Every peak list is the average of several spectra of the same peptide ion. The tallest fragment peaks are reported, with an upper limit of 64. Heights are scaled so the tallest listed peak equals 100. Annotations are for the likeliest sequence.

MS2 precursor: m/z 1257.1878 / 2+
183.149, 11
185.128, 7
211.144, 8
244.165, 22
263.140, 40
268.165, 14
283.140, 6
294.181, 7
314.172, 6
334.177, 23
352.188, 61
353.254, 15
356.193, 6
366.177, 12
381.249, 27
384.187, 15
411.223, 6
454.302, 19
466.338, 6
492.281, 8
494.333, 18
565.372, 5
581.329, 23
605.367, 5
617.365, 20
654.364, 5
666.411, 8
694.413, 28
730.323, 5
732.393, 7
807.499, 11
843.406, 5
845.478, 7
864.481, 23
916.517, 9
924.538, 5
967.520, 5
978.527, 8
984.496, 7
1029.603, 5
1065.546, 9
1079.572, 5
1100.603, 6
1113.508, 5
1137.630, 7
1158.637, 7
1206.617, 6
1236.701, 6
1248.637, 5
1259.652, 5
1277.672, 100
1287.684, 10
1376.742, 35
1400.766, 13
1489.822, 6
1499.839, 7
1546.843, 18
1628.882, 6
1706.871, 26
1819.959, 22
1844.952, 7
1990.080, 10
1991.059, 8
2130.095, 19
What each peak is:
- 294.181: y2 +FK
- 864.481: y8
- 978.527: y9 +N
- 1079.572: y10 +T
- 1277.672: y12 +PT
- 1376.742: y13 +V
- 1489.822: y14 +I
- 1546.843: y15 +G
- 1706.871: y16 +C[Carbamidomethyl]
- 1819.959: y17 +I
- 1990.080: y19 +GI
- 1100.603: y21++ +PI
- 185.128: b2 +IA
- 314.172: b3 +E
- 411.223: b4 +P
- 581.329: b6 +IG
- 694.413: b7 +I
- 807.499: b8 +I
- 967.520: b9 +C[Carbamidomethyl]
- 1137.630: b11 +GI
- 1236.701: b12 +V
- 1259.652: y12-H2O
- 666.411: a7
- 183.149: internal PI-CO
- 211.144: internal PI
- 268.165: internal PIG
- 381.249: internal PIGI
- 494.333: internal PIGII
- 654.364: internal PIGIIC[Carbamidomethyl]
- 1991.059: y19 13C
Putative IDs:
1. IAEPIGIIC[Carbamidomethyl]GIVPTTNPTSTAIFK (prob. 0.99)
Monoisotopic mass: 2512.3611 Da; Protein match: Bifunctional aldehyde-alcohol dehydrogenase AdhE (adhE, P0A9Q7); Residues: 100-123; Species: Escherichia coli; Residues the ladder does not order: I1-A2, P13-T14, P17-I22, F23-K24

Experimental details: The sample derives from Escherichia coli. Fragmentation = HCD.